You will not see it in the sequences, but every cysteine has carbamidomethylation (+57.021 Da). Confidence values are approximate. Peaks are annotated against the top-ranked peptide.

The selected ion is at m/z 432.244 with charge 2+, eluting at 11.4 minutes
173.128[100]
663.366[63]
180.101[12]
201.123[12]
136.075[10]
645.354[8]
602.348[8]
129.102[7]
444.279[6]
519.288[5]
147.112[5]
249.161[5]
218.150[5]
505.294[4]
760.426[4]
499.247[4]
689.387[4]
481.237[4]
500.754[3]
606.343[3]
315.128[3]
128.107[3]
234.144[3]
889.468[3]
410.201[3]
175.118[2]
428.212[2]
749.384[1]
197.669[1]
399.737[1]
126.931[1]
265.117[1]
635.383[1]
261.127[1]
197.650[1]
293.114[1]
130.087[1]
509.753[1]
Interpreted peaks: 147.112 [y1+ +K]; 218.150 [y2+ +A]; 505.294 [y5+ +SSL]; 606.343 [y6+ +T]; 663.366 [y7+ +G]; 201.123 [b2+ +SI]; 129.102 [y1-H2O+]; 130.087 [y1-NH3+]; 645.354 [y7-H2O+]; 428.212 [b5-H2O+]; 173.128 [a2+]
First choice: SIGTSSLAK (almost certain)
PTMs: none | Formula: C36H66N10O14 | Theoretical neutral mass: 862.4760 Da | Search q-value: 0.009

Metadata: Protease: trypsin. Fragmentation mode: HCD.